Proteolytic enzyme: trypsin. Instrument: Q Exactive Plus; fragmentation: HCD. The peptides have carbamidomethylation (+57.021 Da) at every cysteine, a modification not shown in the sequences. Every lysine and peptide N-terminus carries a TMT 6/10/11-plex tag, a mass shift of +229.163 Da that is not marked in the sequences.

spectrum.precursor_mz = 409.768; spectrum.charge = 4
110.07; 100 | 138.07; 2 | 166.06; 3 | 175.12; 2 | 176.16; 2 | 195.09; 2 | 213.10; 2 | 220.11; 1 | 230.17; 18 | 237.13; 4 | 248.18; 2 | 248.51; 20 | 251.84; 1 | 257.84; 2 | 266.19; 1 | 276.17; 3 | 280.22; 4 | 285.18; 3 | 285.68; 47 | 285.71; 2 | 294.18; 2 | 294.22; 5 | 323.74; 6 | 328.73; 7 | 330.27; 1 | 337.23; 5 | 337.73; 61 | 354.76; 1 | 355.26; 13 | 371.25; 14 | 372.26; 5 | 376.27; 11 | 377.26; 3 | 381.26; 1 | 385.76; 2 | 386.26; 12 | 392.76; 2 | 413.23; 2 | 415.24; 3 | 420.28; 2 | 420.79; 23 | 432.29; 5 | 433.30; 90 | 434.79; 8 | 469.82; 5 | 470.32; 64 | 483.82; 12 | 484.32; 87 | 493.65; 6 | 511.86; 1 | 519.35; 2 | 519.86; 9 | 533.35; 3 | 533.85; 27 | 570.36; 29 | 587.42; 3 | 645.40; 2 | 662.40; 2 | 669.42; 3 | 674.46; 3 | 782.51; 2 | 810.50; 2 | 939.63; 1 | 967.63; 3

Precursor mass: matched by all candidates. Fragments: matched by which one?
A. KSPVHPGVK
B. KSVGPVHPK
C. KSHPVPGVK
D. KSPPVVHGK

The peptide is KSPPVVHGK (D).

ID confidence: 0.99
What each peak is: 110.07 [imm H]; 195.09 [int. HG]; 230.17 [tag ion]; 237.13 [int. VH]; 285.68 [y3++]; 294.22 [b1++]; 328.73 [b2-H2O++]; 337.73 [b2++]; 376.27 [y1]; 377.26 [b3-H2O++]; 386.26 [b3++]; 433.30 [y2]; 434.79 [b4++]; 484.32 [b5++]; 533.85 [b6++]; 570.36 [y3]; 587.42 [b1]; 669.42 [y4]; 674.46 [b2]; 967.63 [b5]